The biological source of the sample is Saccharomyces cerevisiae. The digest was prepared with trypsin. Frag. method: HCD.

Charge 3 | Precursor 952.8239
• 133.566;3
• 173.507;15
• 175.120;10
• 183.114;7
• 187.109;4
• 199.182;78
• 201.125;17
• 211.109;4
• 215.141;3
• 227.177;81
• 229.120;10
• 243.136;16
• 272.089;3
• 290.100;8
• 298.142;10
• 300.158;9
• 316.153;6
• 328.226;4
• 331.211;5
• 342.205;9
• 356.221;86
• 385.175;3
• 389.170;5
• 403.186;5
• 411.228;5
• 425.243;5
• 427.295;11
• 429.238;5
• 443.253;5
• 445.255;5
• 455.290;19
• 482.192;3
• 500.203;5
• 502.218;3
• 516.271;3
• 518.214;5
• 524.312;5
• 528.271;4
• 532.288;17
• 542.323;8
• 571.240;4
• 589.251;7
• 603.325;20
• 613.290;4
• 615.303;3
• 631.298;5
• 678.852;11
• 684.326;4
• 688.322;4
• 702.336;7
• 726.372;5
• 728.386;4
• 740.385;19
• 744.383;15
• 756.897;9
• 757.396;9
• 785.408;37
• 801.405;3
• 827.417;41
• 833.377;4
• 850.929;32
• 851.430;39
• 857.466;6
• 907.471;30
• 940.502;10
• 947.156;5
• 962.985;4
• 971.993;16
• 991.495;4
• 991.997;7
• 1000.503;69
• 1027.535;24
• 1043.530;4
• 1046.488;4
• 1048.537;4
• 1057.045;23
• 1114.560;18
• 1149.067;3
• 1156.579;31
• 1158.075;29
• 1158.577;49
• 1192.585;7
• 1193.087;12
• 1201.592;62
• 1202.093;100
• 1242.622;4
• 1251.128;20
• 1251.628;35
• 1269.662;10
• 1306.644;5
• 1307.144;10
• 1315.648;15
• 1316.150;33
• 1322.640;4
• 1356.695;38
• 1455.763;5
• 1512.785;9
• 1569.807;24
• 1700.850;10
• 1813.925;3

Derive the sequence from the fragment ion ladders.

The precursor's neutral mass is 2855.450 Da, given m/z 952.8239 and charge 3+.

The y-ion series, read from the C-terminus, with a start of 19.018 (water plus a proton):
y1 175.120: +156.102 = R
y(n) 331.211: +156.091 = a gap consistent with R, or G + V
y(n) 445.255: +114.044 = N
y(n) 532.288: +87.033 = S
y(n) 603.325: +71.037 = A
y(n) 740.385: +137.060 = H
y(n) 827.417: +87.032 = S
y(n) 940.502: +113.085 = L/I
y(n) 1027.535: +87.033 = S
y(n) 1156.579: +129.044 = E
y(n) 1269.662: +113.083 = L/I
y(n) 1356.695: +87.033 = S
y(n) 1455.763: +99.068 = V
y(n) 1512.785: +57.022 = G
y(n) 1569.807: +57.022 = G
y(n) 1700.850: +131.043 = M
y(n) 1813.925: +113.075 = L/I
Intact peptide (MH+) less the final y ion: 1042.53 = an unresolved gap

b ladder, read from the N-terminal end, beginning with a proton (1.007):
b2 227.177: +226.170 = perhaps L/I + L/I
b3 356.221: +129.044 = E
b4 455.290: +99.069 = V
b5 542.323: +87.033 = S
b7 744.383: +202.060 = a gap consistent with A + M, or D + S
b8 857.466: +113.083 = L/I
b(n) 1043.530: +186.064 = a gap consistent with W, or A + D, or E + G

The steps fix (226.170 Da)EVS(202.060 Da)L(186.064 Da)LMGGVSLESLSHASN(156.091 Da)R, where a mass stands for residues that they leave open. I and L are not distinguished.

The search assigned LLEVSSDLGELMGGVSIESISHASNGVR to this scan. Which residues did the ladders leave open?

The gap of 226.170 is LL, calculated 226.168.
The gap of 202.060 is SD, calculated 202.059.
The gap of 186.064 is GE, calculated 186.064.
The gap of 156.091 is GV, calculated 156.090.
Peptide mass: 2855.433 Da (calculated).

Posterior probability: 99%
Annotation: 175.120 [y(1)], 183.114 [internal-SI-H2O], 187.109 [internal-VS], 199.182 [a(2)], 201.125 [internal-SI], 211.109 [internal-EV-H2O], 215.141 [internal-LE-CO], 227.177 [b(2)], 229.120 [internal-EV], 243.136 [internal-LE], 272.089 [internal-SSD-H2O], 290.100 [internal-SSD], 298.142 [internal-EVS-H2O], 300.158 [internal-LGE], 316.153 [internal-EVS], 328.226 [a(3)], 331.211 [y(3)], 342.205 [internal-LEV], 356.221 [b(3)], 389.170 [internal-VSSD], 403.186 [internal-EVSS], 427.295 [a(4)], 429.238 [internal-LEVS], 443.253 [internal-IESI], 445.255 [y(4)], 455.290 [b(4)], 524.312 [b(5)-H2O], 532.288 [y(5)], 542.323 [b(5)], 603.325 [y(6)], 678.852 [y(13)++], 726.372 [b(7)-H2O], 728.386 [y(14)++], 740.385 [y(7)], 744.383 [b(7)], 756.897 [y(15)++], 757.396 [y(15)++ isotope], 785.408 [y(16)++], 827.417 [y(8)], 850.929 [y(17)++], 851.430 [y(17)++ isotope], 857.466 [b(8)], 907.471 [y(18)++], 940.502 [y(9)], 947.156 [p-NH3+++], 962.985 [y(19)-H2O++], 971.993 [y(19)++], 991.495 [y(20)-H2O++], 991.997 [y(20)-NH3++], 1000.503 [y(20)++], 1027.535 [y(10)], 1043.530 [b(10)], 1048.537 [y(21)-NH3++], 1057.045 [y(21)++], 1114.560 [y(22)++], 1149.067 [y(23)-H2O++], 1156.579 [y(11)], 1158.075 [y(23)++], 1158.577 [y(23)++ isotope], 1192.585 [y(24)-H2O++], 1193.087 [y(24)-NH3++], 1201.592 [y(24)++], 1202.093 [y(24)++ isotope], 1242.622 [y(25)-NH3++], 1251.128 [y(25)++], 1251.628 [y(25)++ isotope], 1269.662 [y(12)], 1306.644 [y(26)-H2O++], 1307.144 [y(26)-NH3++], 1315.648 [y(26)++], 1316.150 [y(26)++ isotope], 1356.695 [y(13)], 1455.763 [y(14)], 1512.785 [y(15)], 1569.807 [y(16)], 1700.850 [y(17)], 1813.925 [y(18)]